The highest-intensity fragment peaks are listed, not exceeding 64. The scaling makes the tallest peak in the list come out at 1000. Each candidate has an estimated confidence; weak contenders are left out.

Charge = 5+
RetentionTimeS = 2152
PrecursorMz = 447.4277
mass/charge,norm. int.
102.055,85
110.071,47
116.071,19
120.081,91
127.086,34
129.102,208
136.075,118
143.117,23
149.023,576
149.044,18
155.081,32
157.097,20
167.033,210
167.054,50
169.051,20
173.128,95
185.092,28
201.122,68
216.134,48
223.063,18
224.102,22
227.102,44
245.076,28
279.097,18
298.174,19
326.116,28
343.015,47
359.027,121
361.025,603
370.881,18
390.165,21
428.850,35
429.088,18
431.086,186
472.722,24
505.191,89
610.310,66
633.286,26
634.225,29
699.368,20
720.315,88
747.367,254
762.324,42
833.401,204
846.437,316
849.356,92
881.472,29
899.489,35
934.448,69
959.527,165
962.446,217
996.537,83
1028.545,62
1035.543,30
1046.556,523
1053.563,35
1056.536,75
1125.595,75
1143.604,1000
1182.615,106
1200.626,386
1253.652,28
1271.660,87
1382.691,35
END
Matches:
* ISKPEYDEAGPSIVHRKC[Carbamidomethyl]F - 0.99
Chemical formula: C99H153N27O30S; Backbone bonds with an ion: 11 of 18; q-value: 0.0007; Source protein: Actin, gamma-enteric smooth muscle (Actg2, P63268); Position in protein: 358-376; Organism: Mus musculus
Annotated peaks:
  326.116 y2
  610.310 y4
  747.367 y5
  846.437 y6
  959.527 y7
  1046.556 y8
  1143.604 y9
  1200.626 y10
  1271.660 y11
  201.122 b2
  833.401 b7
  962.446 b8
  1028.545 y8-H2O
  1125.595 y9-H2O
  1182.615 y10-H2O
  1253.652 y11-H2O
  1382.691 y12-H2O
  472.722 b8-H2O(2+)
  173.128 a2
  934.448 a8
  127.086 GP-CO internal
  155.081 GP internal
  157.097 PS-CO internal
  185.092 PS internal
  216.134 SK internal
  227.102 PE internal
  245.076 DE internal
  279.097 YD internal
  298.174 PSI internal
  390.165 PEY internal
  505.191 PEYD internal
  102.055 immonium E
  110.071 immonium H
  120.081 immonium F
  136.075 immonium Y

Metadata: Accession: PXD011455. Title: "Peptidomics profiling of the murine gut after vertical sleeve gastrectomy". Taxon: Mus musculus. Experimental condition: extract: 80% acetonitrile supernatant, HLB solid phase extraction, reduced and alkylated peptides. No protease was added before measurement. Run on Q Exactive.